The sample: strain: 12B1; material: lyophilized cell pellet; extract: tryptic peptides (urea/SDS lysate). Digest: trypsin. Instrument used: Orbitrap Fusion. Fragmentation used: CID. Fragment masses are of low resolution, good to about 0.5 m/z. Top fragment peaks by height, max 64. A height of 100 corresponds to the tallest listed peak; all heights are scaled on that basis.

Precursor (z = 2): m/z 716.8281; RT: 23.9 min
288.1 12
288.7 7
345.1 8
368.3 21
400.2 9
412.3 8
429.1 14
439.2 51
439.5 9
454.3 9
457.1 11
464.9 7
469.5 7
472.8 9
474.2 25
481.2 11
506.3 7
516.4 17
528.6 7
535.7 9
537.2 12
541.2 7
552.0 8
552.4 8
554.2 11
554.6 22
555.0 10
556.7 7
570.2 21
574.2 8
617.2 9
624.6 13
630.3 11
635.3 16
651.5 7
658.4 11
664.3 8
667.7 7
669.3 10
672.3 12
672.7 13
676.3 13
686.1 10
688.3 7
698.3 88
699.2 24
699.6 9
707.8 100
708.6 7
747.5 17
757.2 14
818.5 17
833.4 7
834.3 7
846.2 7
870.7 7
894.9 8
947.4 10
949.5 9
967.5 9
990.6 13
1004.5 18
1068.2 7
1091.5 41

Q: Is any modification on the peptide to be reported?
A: Nope.

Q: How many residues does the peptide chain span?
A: Peptide length = 15 residues.

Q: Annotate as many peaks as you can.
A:
676.3 y6+
747.5 y7+
818.5 y8+
947.4 y9+
474.2 y9++
1004.5 y10+
1091.5 y11+
617.2 y13++
429.1 b5+
757.2 b9+
400.2 y4-H2O+
412.3 b5-NH3+
669.3 b8-NH3+
707.8 prec-H2O++

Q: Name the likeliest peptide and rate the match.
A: QAAASGEAAEEAEAK
Conf.: very strong

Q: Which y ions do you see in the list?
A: y6, y7, y8, y9, y10, y11 and y13.

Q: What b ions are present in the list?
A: b5 and b9.

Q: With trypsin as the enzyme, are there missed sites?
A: No site was missed.

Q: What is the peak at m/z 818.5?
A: The ion observed at m/z 818.5 is y8+. It represents the last 8 residues (AAEEAEAK), charge 1+.